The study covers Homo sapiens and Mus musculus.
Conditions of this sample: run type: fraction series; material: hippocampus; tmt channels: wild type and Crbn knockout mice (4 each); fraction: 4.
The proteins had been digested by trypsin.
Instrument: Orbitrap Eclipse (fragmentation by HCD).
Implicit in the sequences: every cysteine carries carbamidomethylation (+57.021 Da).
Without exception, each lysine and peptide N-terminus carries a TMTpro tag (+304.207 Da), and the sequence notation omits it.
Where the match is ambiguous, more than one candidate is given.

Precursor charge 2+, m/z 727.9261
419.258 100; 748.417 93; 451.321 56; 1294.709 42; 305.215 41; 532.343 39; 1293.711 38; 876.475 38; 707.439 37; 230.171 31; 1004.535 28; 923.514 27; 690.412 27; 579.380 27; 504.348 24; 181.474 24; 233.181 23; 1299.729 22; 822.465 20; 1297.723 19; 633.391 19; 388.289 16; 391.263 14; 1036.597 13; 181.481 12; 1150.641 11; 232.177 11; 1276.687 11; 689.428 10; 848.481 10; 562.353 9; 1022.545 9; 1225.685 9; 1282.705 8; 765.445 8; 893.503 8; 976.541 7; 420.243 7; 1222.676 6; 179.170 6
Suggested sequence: NITDQQK - good, 95%
Mods: only the fixed ones
Chemical formula: C50[13C]14H109N13[15N]4O20
Calculated mass: 1453.8386 Da
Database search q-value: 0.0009
Measured neutral mass: 1453.838 Da
Order not shown by the fragments: none
Peak identities: 305.215 -> tag ion | 391.263 -> a1+ | 419.258 -> b1+ | 451.321 -> y1+ | 504.348 -> a2+ | 532.343 -> b2+ | 562.353 -> y2-NH3+ | 579.380 -> y2+ | 633.391 -> b3+ | 689.428 -> y3-H2O+ | 690.412 -> y3-NH3+ | 707.439 -> y3+ | 748.417 -> b4+ | 822.465 -> y4+ | 848.481 -> a5+ | 876.475 -> b5+ | 923.514 -> y5+ | 976.541 -> a6+ | 1004.535 -> b6+ | 1036.597 -> y6+